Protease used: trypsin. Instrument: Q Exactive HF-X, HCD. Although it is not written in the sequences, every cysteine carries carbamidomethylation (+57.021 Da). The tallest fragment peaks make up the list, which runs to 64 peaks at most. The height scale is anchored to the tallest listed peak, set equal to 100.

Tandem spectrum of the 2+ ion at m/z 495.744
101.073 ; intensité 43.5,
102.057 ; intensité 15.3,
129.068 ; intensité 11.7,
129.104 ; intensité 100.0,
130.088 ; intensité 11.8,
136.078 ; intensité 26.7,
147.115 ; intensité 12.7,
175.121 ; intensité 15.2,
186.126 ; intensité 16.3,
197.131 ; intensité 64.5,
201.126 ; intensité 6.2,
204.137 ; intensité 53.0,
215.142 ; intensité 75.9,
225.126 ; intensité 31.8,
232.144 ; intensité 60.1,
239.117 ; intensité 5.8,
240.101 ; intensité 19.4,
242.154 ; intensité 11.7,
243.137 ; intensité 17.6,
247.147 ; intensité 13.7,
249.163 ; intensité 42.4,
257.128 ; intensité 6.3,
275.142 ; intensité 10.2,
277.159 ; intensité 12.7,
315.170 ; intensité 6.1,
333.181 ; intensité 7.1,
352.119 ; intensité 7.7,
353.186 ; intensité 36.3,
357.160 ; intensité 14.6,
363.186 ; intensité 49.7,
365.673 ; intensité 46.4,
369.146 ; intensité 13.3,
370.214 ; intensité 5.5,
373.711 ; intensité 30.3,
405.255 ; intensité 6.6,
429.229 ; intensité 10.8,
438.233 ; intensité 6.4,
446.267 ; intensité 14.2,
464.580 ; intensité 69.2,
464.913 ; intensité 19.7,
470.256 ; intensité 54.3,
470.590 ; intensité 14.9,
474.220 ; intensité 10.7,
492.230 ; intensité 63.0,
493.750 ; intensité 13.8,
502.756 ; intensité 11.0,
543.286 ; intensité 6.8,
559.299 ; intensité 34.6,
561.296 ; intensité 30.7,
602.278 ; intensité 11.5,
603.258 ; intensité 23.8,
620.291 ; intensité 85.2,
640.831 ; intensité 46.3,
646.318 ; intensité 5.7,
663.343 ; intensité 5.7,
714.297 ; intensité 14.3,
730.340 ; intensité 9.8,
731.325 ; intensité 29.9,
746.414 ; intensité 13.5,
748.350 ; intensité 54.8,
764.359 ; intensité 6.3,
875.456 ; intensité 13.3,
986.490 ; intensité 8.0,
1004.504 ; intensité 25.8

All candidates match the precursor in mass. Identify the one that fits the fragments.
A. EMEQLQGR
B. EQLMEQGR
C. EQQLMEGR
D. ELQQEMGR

D

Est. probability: 0.99
Ions assigned:
m/z 101.07: immonium Q
m/z 102.06: a1+
m/z 175.12: y1+
m/z 215.14: a2+
m/z 225.13: b2-H2O+
m/z 232.14: y2+
m/z 243.14: b2+
m/z 353.19: b3-H2O+
m/z 363.19: y3+
m/z 365.67: y6-H2O++
m/z 370.21: int LQQ
m/z 474.22: y4-H2O+
m/z 492.23: y4+
m/z 602.28: y5-H2O+
m/z 603.26: y5-NH3+
m/z 620.29: y5+
m/z 730.34: y6-H2O+
m/z 731.33: y6-NH3+
m/z 748.35: y6+